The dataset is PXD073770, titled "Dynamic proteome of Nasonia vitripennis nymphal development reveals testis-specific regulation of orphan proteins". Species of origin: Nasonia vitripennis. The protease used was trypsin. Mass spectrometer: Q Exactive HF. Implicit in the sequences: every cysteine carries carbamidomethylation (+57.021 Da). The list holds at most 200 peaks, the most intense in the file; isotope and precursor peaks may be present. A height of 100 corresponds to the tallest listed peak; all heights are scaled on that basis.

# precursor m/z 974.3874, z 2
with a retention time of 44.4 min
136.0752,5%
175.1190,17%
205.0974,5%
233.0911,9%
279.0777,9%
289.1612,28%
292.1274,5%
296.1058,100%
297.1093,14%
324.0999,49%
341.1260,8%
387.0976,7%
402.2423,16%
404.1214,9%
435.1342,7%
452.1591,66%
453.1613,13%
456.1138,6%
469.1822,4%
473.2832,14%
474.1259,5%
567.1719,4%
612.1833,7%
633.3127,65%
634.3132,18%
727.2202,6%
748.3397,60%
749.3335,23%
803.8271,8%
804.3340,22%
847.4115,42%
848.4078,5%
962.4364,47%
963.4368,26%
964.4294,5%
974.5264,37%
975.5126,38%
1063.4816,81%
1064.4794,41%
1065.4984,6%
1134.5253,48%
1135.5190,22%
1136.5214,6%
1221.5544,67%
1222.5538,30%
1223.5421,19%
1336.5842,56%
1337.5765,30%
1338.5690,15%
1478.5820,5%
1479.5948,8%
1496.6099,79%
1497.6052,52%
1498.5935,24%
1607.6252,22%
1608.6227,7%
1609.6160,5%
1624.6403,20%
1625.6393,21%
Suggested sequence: CYQCDSATDVDCALNR (99%)
PTMs: only the fixed ones
Molecular formula: C75H118N24O31S3
Share of listed intensity explained: 83%
Cleavages seen: 14 of 15
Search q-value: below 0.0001
Source protein: Protein sleepless (A0A7M7GN34)
Location: 28-43
Taxon: Nasonia vitripennis
Observed mass: 1946.760 Da
Stretches of unproven order: C1-Y2
Interpreted peaks: imm Y at 136.0752, y1+ at 175.1190, y2+ at 289.1612, internal-YQ at 292.1274, a2+ at 296.1058, a2+ iso1 at 297.1093, b2+ at 324.0999, y3+ at 402.2423, internal-QCD at 404.1214, b3-NH3+ at 435.1342, b3+ at 452.1591, b3+ iso1 at 453.1613, y4+ at 473.2832, b4+ at 612.1833, y5+ at 633.3127, y5+ iso1 at 634.3132, b5+ at 727.2202, y6+ at 748.3397, y14-H2O++ at 803.8271, y14-NH3++ at 804.3340, y7+ at 847.4115, y7+ iso1 at 848.4078, y8+ at 962.4364, y8+ iso1 at 963.4368, y9+ at 1063.4816, y9+ iso1 at 1064.4794, y10+ at 1134.5253, y10+ iso1 at 1135.5190, y10+ iso2 at 1136.5214, y11+ at 1221.5544, y11+ iso1 at 1222.5538, y12+ at 1336.5842, y12+ iso1 at 1337.5765, y12+ iso2 at 1338.5690, y13-H2O+ at 1478.5820, y13-NH3+ at 1479.5948, y13+ at 1496.6099, y13+ iso1 at 1497.6052, y14-NH3+ at 1607.6252, y14-NH3+ iso1 at 1608.6227, y14-NH3+ iso2 at 1609.6160